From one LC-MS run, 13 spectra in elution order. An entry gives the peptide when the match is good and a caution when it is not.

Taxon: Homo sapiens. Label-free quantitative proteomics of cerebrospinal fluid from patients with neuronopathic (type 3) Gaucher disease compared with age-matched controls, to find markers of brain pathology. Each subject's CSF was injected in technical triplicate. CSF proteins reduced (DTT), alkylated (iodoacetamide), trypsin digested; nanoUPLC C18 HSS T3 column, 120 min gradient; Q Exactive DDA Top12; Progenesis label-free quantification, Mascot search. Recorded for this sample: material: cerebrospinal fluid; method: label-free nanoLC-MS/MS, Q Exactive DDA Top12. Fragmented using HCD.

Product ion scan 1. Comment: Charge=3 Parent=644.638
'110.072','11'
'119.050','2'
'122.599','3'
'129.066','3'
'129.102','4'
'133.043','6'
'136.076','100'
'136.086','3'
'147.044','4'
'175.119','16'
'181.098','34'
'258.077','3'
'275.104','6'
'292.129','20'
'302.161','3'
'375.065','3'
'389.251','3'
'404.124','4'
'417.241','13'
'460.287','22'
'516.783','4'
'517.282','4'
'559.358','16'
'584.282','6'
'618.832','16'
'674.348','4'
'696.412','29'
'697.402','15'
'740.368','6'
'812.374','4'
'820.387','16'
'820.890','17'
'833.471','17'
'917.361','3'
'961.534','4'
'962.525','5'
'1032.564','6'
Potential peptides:
1. YQC[Carbamidomethyl]NEGFAQHHVATIR selected as M+1	90%
Peak assignments: {"y1 +R": 175.12, "y3 +TI": 389.25, "y4 +A": 460.29, "y5 +V": 559.36, "y6 +H": 696.41, "y7 +H": 833.47, "y7 2+": 417.24, "y8 +Q": 961.53, "y9 +A": 1032.56, "y9 2+": 516.78, "y11 2+ +GF": 618.83, "y13 2+ +NE": 740.37, "y14 2+ +C[Carbamidomethyl]": 820.39, "b2 +YQ": 292.13, "y12-H2O 2+": 674.35, "b2-NH3": 275.10, "int C[Carbamidomethyl]NE": 404.12, "immonium H": 110.07, "immonium C(cam)": 133.04, "immonium Y": 136.08, "y9 2+ 13C": 517.28, "y14 2+ 13C": 820.89}

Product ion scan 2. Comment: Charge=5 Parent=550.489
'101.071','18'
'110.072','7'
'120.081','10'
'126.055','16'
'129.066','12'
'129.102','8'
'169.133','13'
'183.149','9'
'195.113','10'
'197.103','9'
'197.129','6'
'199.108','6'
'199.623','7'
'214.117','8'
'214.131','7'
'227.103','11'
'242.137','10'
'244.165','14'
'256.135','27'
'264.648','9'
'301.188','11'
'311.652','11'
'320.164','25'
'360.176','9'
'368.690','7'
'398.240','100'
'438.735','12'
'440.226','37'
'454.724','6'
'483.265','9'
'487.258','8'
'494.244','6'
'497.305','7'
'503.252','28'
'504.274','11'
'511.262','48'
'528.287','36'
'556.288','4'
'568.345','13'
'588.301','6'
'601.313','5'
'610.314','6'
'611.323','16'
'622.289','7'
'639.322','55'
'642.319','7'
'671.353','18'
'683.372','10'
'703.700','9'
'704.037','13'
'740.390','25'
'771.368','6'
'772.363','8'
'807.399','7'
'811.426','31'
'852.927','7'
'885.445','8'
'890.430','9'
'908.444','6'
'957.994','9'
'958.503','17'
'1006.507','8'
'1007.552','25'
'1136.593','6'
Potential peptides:
1. GRPEAQPPPLSSEHKEPVAGDAVPGPK selected as M+1	90%
Peak assignments: {"y2 +PK": 244.17, "y3 +G": 301.19, "y4 +P": 398.24, "y4 2+": 199.62, "y5 +V": 497.31, "y6 +A": 568.35, "y7 +D": 683.37, "y8 +G": 740.39, "y9 +A": 811.43, "y11 +PV": 1007.55, "y11 2+": 504.27, "y12 +E": 1136.59, "y17 2+": 852.93, "y19 2+ +PL": 957.99, "y20 3+ +P": 671.35, "y21 3+ +P": 703.70, "b2 +GR": 214.13, "b4 +PE": 440.23, "b5 +A": 511.26, "b5 2+": 256.14, "b6 +Q": 639.32, "b6 2+": 320.16, "b7 2+ +P": 368.69, "y1-H2O": 129.10, "b2-NH3": 197.10, "b6-NH3": 622.29, "b6-NH3 2+": 311.65, "b7-NH3 2+": 360.18, "a5": 483.27, "a6": 611.32, "int AG": 129.07, "int PV-CO": 169.13, "int PP": 195.11, "int PV": 197.13, "int PE-CO": 199.11, "int PE": 227.10, "immonium Q": 101.07, "immonium H": 110.07, "y21 3+ 13C": 704.04, "y19 2+ 13C": 958.50}

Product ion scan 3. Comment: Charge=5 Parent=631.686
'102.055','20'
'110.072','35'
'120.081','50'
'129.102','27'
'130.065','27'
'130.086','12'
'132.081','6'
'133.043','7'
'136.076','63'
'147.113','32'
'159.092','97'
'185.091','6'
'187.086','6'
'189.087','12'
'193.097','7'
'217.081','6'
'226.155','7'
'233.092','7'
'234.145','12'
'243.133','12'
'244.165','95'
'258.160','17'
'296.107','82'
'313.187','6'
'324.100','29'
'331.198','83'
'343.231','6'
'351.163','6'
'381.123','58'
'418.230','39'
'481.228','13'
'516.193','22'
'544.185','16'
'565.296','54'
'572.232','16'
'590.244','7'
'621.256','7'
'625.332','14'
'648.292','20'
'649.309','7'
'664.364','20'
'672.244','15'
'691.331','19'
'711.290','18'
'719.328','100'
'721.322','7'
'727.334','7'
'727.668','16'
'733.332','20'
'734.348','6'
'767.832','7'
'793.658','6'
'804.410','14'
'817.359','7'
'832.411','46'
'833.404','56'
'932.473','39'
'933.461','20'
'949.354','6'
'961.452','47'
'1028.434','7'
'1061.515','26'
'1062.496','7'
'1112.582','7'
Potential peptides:
1. C[Carbamidomethyl]YGYQWVSEEHEEAHHTAYLVFSPSK	99%
Peak assignments: {"y1 +K": 147.11, "y2 +S": 234.15, "y3 +P": 331.20, "y4 +S": 418.23, "y5 +F": 565.30, "y6 +V": 664.36, "y11 2+": 625.33, "b2 +C[Carbamidomethyl]Y": 324.10, "b3 +G": 381.12, "b4 +Y": 544.19, "b5 +Q": 672.24, "y1-H2O": 129.10, "y1-NH3": 130.09, "y3-H2O": 313.19, "b11-H2O 2+": 711.29, "a1": 133.04, "a2": 296.11, "a4": 516.19, "int SP": 185.09, "int SE-CO": 189.09, "int SE": 217.08, "immonium E": 102.06, "immonium H": 110.07, "immonium F": 120.08, "immonium Y": 136.08, "immonium W": 159.09}

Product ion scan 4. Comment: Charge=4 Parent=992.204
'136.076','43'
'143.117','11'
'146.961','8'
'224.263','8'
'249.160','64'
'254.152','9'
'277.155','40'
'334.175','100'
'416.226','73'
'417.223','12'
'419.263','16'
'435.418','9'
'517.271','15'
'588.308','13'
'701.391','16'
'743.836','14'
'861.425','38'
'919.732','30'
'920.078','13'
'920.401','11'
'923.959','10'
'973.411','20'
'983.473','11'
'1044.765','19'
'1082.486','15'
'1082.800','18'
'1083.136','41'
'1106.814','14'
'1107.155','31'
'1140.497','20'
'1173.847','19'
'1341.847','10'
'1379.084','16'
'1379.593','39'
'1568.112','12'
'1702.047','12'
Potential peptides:
1. LYGITTALSQC[Carbamidomethyl]PQGHNYC[Carbamidomethyl]SVNNGGC[Carbamidomethyl]THLC[Carbamidomethyl]LATPGSR selected as M+1	65%
2. LYGITTALSQC[Carbamidomethyl]PQGHNYC[Carbamidomethyl]SVNN[Deamidated]GGC[Carbamidomethyl]THLC[Carbamidomethyl]LATPGSR	15%
Peak assignments, taking the likeliest candidate: {"y4": 416.23, "y5 +T": 517.27, "y6 +A": 588.31, "y7 +L": 701.39, "y8 +C[Carbamidomethyl]": 861.43, "y14 2+": 743.84, "y25 2+": 1379.08, "y25 3+": 919.73, "y28 3+ +SQC[Carbamidomethyl]": 1044.77, "y29 3+ +L": 1082.49, "b2 +LY": 277.16, "b3 +G": 334.18, "a2": 249.16, "immonium Y": 136.08, "y25 2+ 13C": 1379.59}

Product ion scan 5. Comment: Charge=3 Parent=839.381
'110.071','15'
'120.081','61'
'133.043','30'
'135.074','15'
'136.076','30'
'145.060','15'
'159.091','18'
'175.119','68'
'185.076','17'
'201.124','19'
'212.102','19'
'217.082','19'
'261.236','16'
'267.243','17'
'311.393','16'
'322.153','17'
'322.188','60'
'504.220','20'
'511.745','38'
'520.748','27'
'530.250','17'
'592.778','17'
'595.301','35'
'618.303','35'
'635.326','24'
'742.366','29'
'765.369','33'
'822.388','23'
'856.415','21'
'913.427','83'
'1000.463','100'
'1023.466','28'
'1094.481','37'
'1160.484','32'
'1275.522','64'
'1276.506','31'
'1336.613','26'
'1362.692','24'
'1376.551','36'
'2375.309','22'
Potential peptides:
1. QQQHLFGSNVTDC[Carbamidomethyl]SGNFC[Carbamidomethyl]LFR selected as M+1	90%
Peak assignments: {"y1 +R": 175.12, "y2 +F": 322.19, "y4 +C[Carbamidomethyl]L": 595.30, "y5 +F": 742.37, "y6 +N": 856.42, "y7 +G": 913.43, "y8 +S": 1000.46, "y9 +C[Carbamidomethyl]": 1160.48, "y10 +D": 1275.52, "y11 +T": 1376.55, "b5": 635.33, "b9 2+": 520.75, "b5-NH3": 618.30, "b6-NH3": 765.37, "b7-NH3": 822.39, "b9-NH3": 1023.47, "b9-H2O 2+": 511.75, "int GS": 145.06, "int VT": 201.12, "int TD": 217.08, "immonium H": 110.07, "immonium F": 120.08, "immonium C(cam)": 133.04}

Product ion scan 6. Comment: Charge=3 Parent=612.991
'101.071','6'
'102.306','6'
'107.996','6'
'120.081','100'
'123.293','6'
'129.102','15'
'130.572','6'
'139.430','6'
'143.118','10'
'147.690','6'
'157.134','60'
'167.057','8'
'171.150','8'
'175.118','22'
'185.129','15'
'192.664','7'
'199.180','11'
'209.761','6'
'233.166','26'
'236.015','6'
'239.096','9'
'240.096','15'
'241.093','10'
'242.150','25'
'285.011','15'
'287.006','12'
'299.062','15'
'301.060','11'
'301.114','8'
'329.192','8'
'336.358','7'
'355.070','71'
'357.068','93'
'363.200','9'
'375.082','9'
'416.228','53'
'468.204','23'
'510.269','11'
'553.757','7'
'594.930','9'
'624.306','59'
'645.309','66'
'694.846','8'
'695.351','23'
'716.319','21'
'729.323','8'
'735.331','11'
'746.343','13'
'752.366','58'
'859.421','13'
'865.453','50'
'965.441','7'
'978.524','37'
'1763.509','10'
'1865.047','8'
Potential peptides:
1. LFN[Deamidated]GQQGIIIQNFSTR	80%
2. LFNGQ[Deamidated]QGIIIQNFSTR	10%
3. LFNGQQ[Deamidated]GIIIQNFSTR	5%
The peaks do not settle the modification site.
Peak assignments, taking the likeliest candidate: {"y1 +R": 175.12, "y3 +ST": 363.20, "y4 +F": 510.27, "y5 +N": 624.31, "y6 +Q": 752.37, "y7 +I": 865.45, "y8 +I": 978.52, "b7": 746.34, "b8 +I": 859.42, "y6-NH3": 735.33, "b7-NH3": 729.32, "a2": 233.17, "int N[Deamidated]GQ": 301.11, "immonium Q": 101.07, "immonium F": 120.08}

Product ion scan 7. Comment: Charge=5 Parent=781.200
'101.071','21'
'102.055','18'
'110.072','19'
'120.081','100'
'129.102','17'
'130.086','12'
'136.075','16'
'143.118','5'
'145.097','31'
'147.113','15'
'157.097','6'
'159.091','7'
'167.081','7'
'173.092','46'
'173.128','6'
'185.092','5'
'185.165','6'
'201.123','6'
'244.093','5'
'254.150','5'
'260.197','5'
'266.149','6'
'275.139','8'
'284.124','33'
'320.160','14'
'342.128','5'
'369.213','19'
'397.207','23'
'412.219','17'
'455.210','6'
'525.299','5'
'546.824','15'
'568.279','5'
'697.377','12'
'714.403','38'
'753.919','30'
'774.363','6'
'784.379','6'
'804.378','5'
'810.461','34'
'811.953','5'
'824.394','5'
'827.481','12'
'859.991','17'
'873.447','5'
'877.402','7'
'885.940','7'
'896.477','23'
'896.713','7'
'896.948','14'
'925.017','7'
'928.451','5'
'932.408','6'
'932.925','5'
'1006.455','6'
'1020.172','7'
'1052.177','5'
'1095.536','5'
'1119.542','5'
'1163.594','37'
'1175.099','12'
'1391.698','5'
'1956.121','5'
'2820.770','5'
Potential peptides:
1. TAFPSVQINTEEHVDAADQEVILWDHKIPEDILK selected as M+1	90%
Peak assignments: {"y1 +K": 147.11, "y2 +L": 260.20, "y6": 714.40, "y7 +I": 827.48, "y9 2+ +HK": 546.82, "y11 2+ +WD": 697.38, "y12 2+ +L": 753.92, "y13 2+ +I": 810.46, "y14 2+ +V": 859.99, "b2 +TA": 173.09, "b3 +F": 320.16, "b29 3+": 1095.54, "y1-H2O": 129.10, "y1-NH3": 130.09, "a2": 145.10, "int PS-CO": 157.10, "int PS-H2O": 167.08, "int PS": 185.09, "int DQ": 244.09, "int PED": 342.13, "int PSVQ": 412.22, "int IPED": 455.21, "int PSVQI": 525.30, "immonium Q": 101.07, "immonium E": 102.06, "immonium H": 110.07, "immonium F": 120.08, "immonium W": 159.09}

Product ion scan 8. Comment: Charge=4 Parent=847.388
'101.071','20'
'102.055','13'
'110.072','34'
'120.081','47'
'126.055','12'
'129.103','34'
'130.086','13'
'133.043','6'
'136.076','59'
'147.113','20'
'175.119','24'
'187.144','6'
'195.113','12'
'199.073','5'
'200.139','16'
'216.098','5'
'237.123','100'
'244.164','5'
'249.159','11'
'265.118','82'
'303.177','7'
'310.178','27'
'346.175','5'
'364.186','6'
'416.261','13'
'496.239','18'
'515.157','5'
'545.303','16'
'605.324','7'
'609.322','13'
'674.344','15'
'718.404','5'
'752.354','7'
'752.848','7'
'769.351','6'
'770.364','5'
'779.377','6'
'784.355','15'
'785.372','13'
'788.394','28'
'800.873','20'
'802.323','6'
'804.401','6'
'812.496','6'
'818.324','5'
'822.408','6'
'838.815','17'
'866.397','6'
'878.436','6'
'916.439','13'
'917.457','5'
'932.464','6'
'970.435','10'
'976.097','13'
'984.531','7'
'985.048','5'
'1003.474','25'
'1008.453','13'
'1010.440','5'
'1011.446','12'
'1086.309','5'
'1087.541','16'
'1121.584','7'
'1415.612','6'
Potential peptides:
1. TYVPPPFSQDLFTFHADMC[Carbamidomethyl]QSQNEELQR selected as M+1	90%
Peak assignments: {"y1 +R": 175.12, "y2 +Q": 303.18, "y3 +L": 416.26, "y4 +E": 545.30, "y5 +E": 674.34, "y6 +N": 788.39, "y7 +Q": 916.44, "y8 +S": 1003.47, "b2 +TY": 265.12, "b3 +V": 364.19, "b3-H2O": 346.18, "a2": 237.12, "int PP": 195.11, "int SQ": 216.10, "immonium Q": 101.07, "immonium E": 102.06, "immonium H": 110.07, "immonium F": 120.08, "immonium C(cam)": 133.04, "immonium Y": 136.08}

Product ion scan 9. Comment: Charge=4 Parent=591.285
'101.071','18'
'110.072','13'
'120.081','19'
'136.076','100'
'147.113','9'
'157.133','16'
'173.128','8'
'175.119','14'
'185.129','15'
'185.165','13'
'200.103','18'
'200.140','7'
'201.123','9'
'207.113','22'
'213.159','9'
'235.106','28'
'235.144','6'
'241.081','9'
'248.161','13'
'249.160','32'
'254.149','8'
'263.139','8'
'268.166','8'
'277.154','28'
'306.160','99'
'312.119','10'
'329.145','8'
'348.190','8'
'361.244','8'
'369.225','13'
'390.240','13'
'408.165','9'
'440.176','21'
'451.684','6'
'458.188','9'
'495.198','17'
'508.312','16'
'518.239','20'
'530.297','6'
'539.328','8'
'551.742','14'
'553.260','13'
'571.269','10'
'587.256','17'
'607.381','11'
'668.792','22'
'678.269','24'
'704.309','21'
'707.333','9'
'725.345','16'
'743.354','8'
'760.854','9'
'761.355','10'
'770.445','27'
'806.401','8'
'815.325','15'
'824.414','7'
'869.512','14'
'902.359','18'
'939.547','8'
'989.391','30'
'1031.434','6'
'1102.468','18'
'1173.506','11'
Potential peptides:
1. EEAQLATVLAYALSSHC[Carbamidomethyl]PDMR	99%
Peak assignments: {"y1 +R": 175.12, "y2 +M": 306.16, "y4 +PD": 518.24, "y5 +C[Carbamidomethyl]": 678.27, "y6 +H": 815.33, "y6 2+": 408.17, "y7 +S": 902.36, "y7 2+": 451.68, "y8 +S": 989.39, "y8 2+": 495.20, "y9 +L": 1102.47, "y9 2+": 551.74, "y10 +A": 1173.51, "y10 2+": 587.26, "y11 2+ +Y": 668.79, "y12 2+ +A": 704.31, "y13 2+ +L": 760.85, "b4": 458.19, "b5 +L": 571.27, "b7 +AT": 743.35, "b2-H2O": 241.08, "b3-H2O": 312.12, "b4-H2O": 440.18, "b5-H2O": 553.26, "b7-H2O": 725.35, "b8-H2O": 824.41, "int LA-CO": 157.13, "int TV-CO": 173.13, "int LA": 185.13, "int VL-CO": 185.17, "int AQ": 200.10, "int TV": 201.12, "int AY-CO": 207.11, "int VL": 213.16, "int AY": 235.11, "int EAQ": 329.15, "int LAY": 348.19, "immonium Q": 101.07, "immonium H": 110.07, "immonium Y": 136.08, "y13 2+ 13C": 761.36}

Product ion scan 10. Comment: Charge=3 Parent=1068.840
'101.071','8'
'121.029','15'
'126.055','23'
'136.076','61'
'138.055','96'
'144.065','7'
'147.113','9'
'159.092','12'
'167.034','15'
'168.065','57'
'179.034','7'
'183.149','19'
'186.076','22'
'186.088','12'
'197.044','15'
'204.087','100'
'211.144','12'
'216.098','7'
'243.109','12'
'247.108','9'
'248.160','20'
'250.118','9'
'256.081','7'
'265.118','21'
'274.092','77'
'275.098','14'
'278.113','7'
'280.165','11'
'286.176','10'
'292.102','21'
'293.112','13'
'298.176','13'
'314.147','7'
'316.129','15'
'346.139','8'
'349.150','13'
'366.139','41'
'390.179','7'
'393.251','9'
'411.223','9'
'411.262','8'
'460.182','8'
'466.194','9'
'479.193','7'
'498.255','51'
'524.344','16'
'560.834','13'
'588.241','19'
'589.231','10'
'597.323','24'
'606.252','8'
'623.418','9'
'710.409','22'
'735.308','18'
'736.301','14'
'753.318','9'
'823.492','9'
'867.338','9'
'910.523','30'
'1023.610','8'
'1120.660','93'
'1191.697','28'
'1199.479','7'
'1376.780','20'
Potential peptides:
1. EYANQFMWEYSTNYGQAPLSLLVSYTK selected as M+1	90%
Peak assignments: {"y1 +K": 147.11, "y2 +T": 248.16, "y3 +Y": 411.22, "y4 +S": 498.26, "y5 +V": 597.32, "y6 +L": 710.41, "y7 +L": 823.49, "y8 +S": 910.52, "y9 +L": 1023.61, "y10 +P": 1120.66, "y10 2+": 560.83, "y11 +A": 1191.70, "y13 +GQ": 1376.78, "b2 +EY": 293.11, "b5 +ANQ": 606.25, "b6 +F": 753.32, "b9 +MWE": 1199.48, "b3-H2O": 346.14, "b4-H2O": 460.18, "b5-H2O": 588.24, "b5-NH3": 589.23, "b6-H2O": 735.31, "b7-NH3": 867.34, "a2": 265.12, "int PL-CO": 183.15, "int AN": 186.09, "int PL": 211.14, "int TN": 216.10, "int NQ": 243.11, "int NY-CO": 250.12, "int NY": 278.11, "int PLS-H2O": 280.17, "int PLS": 298.18, "int ANQ": 314.15, "int WE": 316.13, "int YAN": 349.15, "int NQF": 390.18, "int PLSL": 411.26, "int YSTN": 466.19, "int WEY": 479.19, "int PLSLL": 524.34, "immonium Q": 101.07, "immonium Y": 136.08, "immonium W": 159.09}

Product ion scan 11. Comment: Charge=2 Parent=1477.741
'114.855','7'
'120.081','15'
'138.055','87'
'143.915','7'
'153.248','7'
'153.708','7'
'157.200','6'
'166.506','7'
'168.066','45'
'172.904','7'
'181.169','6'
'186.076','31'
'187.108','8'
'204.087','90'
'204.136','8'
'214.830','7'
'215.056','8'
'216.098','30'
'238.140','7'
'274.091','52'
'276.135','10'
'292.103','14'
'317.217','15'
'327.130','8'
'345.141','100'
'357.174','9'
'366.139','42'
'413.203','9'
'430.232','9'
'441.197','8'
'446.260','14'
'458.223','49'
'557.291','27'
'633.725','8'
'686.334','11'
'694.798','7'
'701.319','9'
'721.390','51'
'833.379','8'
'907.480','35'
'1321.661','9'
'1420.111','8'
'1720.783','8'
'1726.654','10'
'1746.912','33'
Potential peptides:
1. TNEIVEEQYTPQSLATLESVFQELGK selected as M+1	90%
Peak assignments: {"y2 +GK": 204.14, "y3 +L": 317.22, "y4 +E": 446.26, "y6 +FQ": 721.39, "y8 +SV": 907.48, "y16": 1746.91, "b2 +TN": 216.10, "b3 +E": 345.14, "b4 +I": 458.22, "b5 +V": 557.29, "b6 +E": 686.33, "y2-NH3": 187.11, "b3-H2O": 327.13, "b4-NH3": 441.20, "a4": 430.23, "int FQ": 276.14, "int NEI": 357.17, "immonium F": 120.08}

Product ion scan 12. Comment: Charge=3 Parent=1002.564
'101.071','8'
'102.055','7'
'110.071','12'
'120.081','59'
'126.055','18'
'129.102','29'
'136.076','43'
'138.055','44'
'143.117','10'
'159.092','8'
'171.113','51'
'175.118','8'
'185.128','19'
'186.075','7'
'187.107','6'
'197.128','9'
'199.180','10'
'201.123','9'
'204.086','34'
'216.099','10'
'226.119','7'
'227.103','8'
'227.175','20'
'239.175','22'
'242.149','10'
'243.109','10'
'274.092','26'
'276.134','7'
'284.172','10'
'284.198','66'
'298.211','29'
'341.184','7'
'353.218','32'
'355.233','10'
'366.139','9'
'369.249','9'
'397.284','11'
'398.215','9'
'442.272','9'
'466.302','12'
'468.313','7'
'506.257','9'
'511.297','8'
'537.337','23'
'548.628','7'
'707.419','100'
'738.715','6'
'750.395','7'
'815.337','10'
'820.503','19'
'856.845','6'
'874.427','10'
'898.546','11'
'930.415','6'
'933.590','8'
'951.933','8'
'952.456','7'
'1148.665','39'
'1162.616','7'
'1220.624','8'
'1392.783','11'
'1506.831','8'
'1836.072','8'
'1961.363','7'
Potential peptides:
1. VALLASLQDGAFQNALMISQLLPVLNHK selected as M+1	90%
Peak assignments: {"y2 +HK": 284.17, "y3 +N": 398.22, "y4 +L": 511.30, "y6 +PV": 707.42, "y7 +L": 820.50, "y8 +L": 933.59, "y10 +SQ": 1148.67, "y12 +MI": 1392.78, "b2 +VA": 171.11, "b3 +L": 284.20, "b4 +L": 397.28, "b5 +A": 468.31, "y1-H2O": 129.10, "b6-H2O": 537.34, "a2": 143.12, "int AL": 185.13, "int PV": 197.13, "int LL-CO": 199.18, "int SL": 201.12, "int SQ": 216.10, "int LL": 227.18, "int LQ": 242.15, "int QN": 243.11, "int FQ": 276.13, "int ALL": 298.21, "int QLL": 355.23, "int ALLA": 369.25, "immonium Q": 101.07, "immonium H": 110.07, "immonium F": 120.08}

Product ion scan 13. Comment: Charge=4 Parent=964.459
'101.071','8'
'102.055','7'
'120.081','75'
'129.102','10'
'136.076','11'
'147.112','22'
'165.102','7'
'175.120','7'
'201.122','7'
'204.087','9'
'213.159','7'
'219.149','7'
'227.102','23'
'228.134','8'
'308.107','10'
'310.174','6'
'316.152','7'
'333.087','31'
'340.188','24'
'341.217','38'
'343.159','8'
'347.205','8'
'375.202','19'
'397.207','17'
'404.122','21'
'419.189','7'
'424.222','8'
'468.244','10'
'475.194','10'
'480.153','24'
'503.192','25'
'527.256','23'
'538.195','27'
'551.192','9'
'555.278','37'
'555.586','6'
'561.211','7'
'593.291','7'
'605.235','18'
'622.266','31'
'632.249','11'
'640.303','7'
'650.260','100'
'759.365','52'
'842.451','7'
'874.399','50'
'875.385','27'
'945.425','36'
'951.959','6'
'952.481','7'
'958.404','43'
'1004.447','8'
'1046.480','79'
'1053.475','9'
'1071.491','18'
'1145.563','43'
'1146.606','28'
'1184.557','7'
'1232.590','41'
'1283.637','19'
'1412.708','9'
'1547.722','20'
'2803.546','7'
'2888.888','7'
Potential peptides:
1. FC[Carbamidomethyl]GDAVPGSISSEGNELLVQFVSDLSVTADGFSASYK selected as M+1	90%
Peak assignments: {"y1 +K": 147.11, "y2 +Y": 310.17, "y3 +S": 397.21, "y4 +A": 468.24, "y5 +S": 555.28, "y7 +GF": 759.37, "y8 +D": 874.40, "y9 +A": 945.43, "y10 +T": 1046.48, "y11 +V": 1145.56, "y12 +S": 1232.59, "y15 +SDL": 1547.72, "b2 +FC[Carbamidomethyl]": 308.11, "b4 +GD": 480.15, "b5 +A": 551.19, "b6 +V": 650.26, "b10": 1004.45, "y1-H2O": 129.10, "y6-NH3 2+": 343.16, "b6-H2O": 632.25, "a6": 622.27, "int SI": 201.12, "int LV": 213.16, "int VQ": 228.13, "int SDL": 316.15, "int C[Carbamidomethyl]GD": 333.09, "int LVQ": 341.22, "int VQF": 375.20, "int C[Carbamidomethyl]GDA": 404.12, "immonium Q": 101.07, "immonium E": 102.06, "immonium F": 120.08, "immonium Y": 136.08}